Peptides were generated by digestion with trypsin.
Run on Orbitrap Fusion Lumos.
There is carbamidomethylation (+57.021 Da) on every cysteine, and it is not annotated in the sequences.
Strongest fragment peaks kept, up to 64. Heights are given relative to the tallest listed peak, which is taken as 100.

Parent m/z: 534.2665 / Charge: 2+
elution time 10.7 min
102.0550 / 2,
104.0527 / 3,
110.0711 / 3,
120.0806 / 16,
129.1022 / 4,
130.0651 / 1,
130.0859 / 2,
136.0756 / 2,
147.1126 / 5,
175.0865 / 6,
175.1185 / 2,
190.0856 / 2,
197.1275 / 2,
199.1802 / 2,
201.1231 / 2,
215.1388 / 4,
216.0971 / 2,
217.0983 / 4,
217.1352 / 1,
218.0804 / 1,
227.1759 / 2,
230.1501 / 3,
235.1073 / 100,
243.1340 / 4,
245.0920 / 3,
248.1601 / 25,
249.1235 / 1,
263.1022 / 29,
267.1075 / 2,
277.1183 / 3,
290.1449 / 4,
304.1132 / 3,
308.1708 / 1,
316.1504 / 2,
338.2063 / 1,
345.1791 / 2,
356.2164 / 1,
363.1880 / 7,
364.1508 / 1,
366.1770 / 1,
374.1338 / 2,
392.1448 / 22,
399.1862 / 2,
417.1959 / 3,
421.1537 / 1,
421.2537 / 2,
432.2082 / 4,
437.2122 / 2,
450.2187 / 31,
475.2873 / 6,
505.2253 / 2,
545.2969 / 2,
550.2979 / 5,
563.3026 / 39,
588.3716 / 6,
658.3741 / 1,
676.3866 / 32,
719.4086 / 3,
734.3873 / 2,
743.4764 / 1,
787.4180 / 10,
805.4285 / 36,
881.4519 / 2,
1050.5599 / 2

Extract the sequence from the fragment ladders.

The precursor, m/z 534.2665 with charge state 2+, has neutral mass 1066.518 Da.

From the C-terminus, the y series, with water plus one proton (19.018) as its origin:
y1 147.1126: +128.0948 = K
y2 248.1601: +101.0475 = T
y3 363.1880: +115.0279 = D
y4 450.2187: +87.0307 = S
y5 563.3026: +113.0839 = L/I
y6 676.3866: +113.0840 = L/I
y7 805.4285: +129.0419 = E
Gap between the last y ion and the whole peptide (MH+): 262.10 = a gap that may be D + F, or M + M (this step gives no order)

Stepping through the b ions from the N-terminus, beginning from a proton (1.007):
b2 263.1022: +262.0949 = a gap that may be D + F, or M + M (this step gives no order)
b3 392.1448: +129.0426 = E
b4 505.2253: +113.0805 = L/I

Partial sequence: <262.0949>ELLSDTK. Each L may be isoleucine.

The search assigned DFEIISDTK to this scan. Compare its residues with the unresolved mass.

262.0949 = DF (calculated 262.095)
Peptide mass: 1066.518 Da (calculated).

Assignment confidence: 99%
Fragment ions:
mz,ion
147.11,y1
248.16,y2
363.19,y3
450.22,y4
563.30,y5
676.39,y6
805.43,y7
263.10,b2
392.14,b3
505.23,b4
129.10,y1-H2O
130.09,y1-NH3
230.15,y2-H2O
345.18,y3-H2O
432.21,y4-H2O
217.10,y4-NH3 2+
545.30,y5-H2O
658.37,y6-H2O
787.42,y7-H2O
245.09,b2-H2O
374.13,b3-H2O
235.11,a2
364.15,a3
199.18,internal-II-CO
201.12,internal-IS
215.14,internal-EI-CO
227.18,internal-II
243.13,internal-EI
249.12,internal-FE-CO
277.12,internal-FE
304.11,internal-SDT
316.15,internal-ISD
338.21,internal-EII-H2O
356.22,internal-EII
417.20,internal-ISDT
102.06,imm(E)
120.08,imm(F)